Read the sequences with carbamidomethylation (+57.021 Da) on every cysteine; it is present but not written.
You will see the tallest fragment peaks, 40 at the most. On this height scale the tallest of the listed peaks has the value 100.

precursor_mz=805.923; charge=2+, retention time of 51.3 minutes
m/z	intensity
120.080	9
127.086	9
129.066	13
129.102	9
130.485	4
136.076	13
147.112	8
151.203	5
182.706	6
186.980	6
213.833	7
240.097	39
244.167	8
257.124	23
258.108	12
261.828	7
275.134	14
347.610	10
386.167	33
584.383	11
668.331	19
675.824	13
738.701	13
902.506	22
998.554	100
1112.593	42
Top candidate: [Acetyl]-SQQINPPLGSTDIAK [90%]
Calculated monoisotopic mass: 1609.8312 Da | Share of listed intensity explained: 58% | Backbone bonds with an ion: 5 of 14 | Source protein: Translocase of outer membrane 40 kDa subunit (TOM40, Q5AH14) | Position in protein: 2-16 | Taxon: Candida albicans
Peak identities: y1-18 129.10; y1 147.11; b2-18 240.10; int(QQ) 257.12; b2 258.11; b3 386.17; y10 998.55; y11 1112.59

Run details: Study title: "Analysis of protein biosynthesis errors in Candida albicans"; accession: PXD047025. Sampled organism(s): Candida albicans. Experimental condition: strain: T0; genotype: wild type; material: cells; medium: YPD; time: exponential phase (OD 1.0-1.5). Protein cleavage by trypsin. Instrument of acquisition: Q Exactive.